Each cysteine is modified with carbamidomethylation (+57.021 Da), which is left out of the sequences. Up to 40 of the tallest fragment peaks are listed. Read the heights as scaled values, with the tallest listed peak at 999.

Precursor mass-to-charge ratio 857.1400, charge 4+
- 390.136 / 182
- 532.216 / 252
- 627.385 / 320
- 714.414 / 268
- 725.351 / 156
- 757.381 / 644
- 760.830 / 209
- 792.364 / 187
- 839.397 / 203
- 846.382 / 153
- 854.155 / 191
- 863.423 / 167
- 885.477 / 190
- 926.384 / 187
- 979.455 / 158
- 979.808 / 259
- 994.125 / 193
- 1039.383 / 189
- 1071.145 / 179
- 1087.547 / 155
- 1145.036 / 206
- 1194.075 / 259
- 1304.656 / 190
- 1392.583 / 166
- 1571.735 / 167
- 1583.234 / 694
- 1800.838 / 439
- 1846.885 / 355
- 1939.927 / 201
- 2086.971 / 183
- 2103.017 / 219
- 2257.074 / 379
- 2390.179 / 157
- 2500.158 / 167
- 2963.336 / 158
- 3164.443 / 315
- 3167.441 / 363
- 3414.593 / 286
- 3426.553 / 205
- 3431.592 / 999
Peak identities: y_5 (627.385), y_6 (714.414), y_15 (1846.885), y_17 (2103.017), y_18(2+) (1087.547), y_18(3+) (725.351), y_20(2+) (1194.075), y_26(2+) (1583.234), b_8 (1039.383), y_13-18 (1571.735), y_16-17(2+) (979.455)
Shortlist:
1. MEWN[+0.9840]YDAQVNAQQWADKCTFSHSPIELR (confidence 55%)
2. MEWNYDAQ[+0.9840]VNAQQWADKCTFSHSPIELR (confidence 15%)
3. MEWNYDAQVN[+0.9840]AQQWADKCTFSHSPIELR (confidence 10%)
Precursor neutral mass: 3424.531 Da

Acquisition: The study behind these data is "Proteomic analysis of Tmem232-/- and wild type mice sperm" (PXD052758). The sample was prepared from Mus musculus. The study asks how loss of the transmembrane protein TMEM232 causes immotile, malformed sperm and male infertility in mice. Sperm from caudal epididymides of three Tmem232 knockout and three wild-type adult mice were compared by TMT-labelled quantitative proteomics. Sample details: material: sperm from caudal epididymis; time: 8 weeks old; multiplexed genotypes: Tmem232 knockout and wild type. Digestion of the proteins employed trypsin. The measurements were made on timsTOF Pro. Processing: isotope clusters collapsed and converted to charge 1; other peaks left as measured.